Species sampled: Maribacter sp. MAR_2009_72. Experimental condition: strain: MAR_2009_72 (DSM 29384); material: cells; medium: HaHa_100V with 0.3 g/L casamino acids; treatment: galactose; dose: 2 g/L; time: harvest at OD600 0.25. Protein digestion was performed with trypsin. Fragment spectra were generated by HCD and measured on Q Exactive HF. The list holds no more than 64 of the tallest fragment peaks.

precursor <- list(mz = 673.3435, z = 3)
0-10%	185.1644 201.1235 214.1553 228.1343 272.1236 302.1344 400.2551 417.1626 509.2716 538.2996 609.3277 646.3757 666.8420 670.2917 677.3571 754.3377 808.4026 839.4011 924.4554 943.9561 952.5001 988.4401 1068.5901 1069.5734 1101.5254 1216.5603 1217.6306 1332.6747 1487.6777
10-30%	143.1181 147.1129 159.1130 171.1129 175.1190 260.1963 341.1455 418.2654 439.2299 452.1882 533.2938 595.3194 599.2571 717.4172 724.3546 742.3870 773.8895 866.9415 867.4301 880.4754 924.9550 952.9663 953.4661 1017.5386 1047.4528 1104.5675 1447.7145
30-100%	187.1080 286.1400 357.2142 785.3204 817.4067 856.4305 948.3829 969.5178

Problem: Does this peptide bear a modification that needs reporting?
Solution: Modifications to report: none.

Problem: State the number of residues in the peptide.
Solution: Length: 19 residues.

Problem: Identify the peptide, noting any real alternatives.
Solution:
- LGDVSVDDLSHYAIDGTIK (near certain)

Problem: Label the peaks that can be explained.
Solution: 147.11 is y1 | 260.20 is y2 | 418.27 is y4 | 533.29 is y5 | 646.38 is y6 | 717.42 is y7 | 880.48 is y8 | 1017.54 is y9 | 509.27 is y9++ | 1104.57 is y10 | 609.33 is y11++ | 1332.67 is y12 | 666.84 is y12++ | 1447.71 is y13 | 724.35 is y13++ | 773.89 is y14++ | 817.41 is y15++ | 866.94 is y16++ | 924.46 is y17++ | 952.97 is y18++ | 171.11 is b2 | 286.14 is b3 | 400.26 is y4-H2O | 201.12 is y4-NH3++ | 808.40 is y15-H2O++ | 943.96 is y18-H2O++ | 143.12 is a2 | 159.11 is VS-CO internal | 187.11 is VS internal | 272.12 is GDV internal | 302.13 is DVS internal | 417.16 is SVDD internal | 924.96 is y17++ M+1 | 953.47 is y18++ M+1

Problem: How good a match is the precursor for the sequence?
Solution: The error is +4.1 ppm relative to the theoretical m/z of 673.3407.

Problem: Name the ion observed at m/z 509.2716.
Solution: The ion at m/z 509.2716 is y9++, corresponding to the last 9 residues (HYAIDGTIK), charge 2+.

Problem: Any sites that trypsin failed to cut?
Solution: None.